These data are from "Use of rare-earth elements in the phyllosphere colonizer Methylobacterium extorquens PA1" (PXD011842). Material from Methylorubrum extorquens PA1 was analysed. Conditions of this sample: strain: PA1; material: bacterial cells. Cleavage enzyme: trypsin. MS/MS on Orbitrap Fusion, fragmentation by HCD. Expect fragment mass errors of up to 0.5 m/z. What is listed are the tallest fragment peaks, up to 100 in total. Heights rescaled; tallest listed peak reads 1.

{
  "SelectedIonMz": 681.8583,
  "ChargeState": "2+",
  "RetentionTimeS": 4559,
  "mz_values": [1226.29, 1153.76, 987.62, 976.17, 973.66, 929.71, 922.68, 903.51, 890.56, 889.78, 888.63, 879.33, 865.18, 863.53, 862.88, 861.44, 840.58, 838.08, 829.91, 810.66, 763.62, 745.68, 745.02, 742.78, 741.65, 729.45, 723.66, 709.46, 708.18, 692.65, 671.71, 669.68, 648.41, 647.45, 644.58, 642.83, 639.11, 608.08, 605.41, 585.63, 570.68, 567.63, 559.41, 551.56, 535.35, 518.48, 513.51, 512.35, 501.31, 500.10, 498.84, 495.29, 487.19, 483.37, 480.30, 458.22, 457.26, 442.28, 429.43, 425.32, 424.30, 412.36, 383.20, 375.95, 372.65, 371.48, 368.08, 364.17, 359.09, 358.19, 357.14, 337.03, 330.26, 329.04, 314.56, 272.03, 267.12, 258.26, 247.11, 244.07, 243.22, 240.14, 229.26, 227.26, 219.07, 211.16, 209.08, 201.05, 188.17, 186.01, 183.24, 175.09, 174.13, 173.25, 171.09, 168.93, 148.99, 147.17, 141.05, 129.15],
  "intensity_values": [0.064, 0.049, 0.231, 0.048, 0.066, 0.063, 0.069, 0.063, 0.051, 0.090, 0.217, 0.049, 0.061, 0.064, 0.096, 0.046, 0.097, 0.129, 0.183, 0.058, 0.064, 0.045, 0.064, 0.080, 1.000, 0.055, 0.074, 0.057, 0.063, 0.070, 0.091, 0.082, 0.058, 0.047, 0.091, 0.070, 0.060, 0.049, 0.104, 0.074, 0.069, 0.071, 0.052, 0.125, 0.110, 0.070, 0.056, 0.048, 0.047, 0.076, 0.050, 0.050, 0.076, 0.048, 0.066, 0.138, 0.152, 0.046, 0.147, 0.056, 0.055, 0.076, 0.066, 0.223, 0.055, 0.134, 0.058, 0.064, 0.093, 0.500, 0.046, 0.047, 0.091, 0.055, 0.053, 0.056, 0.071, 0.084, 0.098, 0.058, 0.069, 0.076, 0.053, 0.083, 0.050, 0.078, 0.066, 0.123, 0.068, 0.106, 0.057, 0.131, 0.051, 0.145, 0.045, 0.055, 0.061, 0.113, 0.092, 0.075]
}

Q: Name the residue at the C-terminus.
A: Arginine (R)

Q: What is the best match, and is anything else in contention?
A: EVM(ox)VFPVADALR (0.99)

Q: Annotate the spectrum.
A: 175.09 [y1], 201.05 [a2], 211.16 [b2-H2O], 229.26 [b2], 358.19 [b3-H2O], 371.48 [y7++], 375.95 [b3], 457.26 [b4-H2O or y4-NH3], 644.58 [y6], 741.65 [y7], 742.78 [y7 isotope], 888.63 [y8], 889.78 [y8 isotope], 987.62 [y9]

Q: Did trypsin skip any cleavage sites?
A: Zero.

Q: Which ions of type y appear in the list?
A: y1, y6, y7, y8 and y9.

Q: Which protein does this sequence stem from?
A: Response regulator (BK022_14300, A0A1S1P890), residues 68 to 79.

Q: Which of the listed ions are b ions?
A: b2 and b3.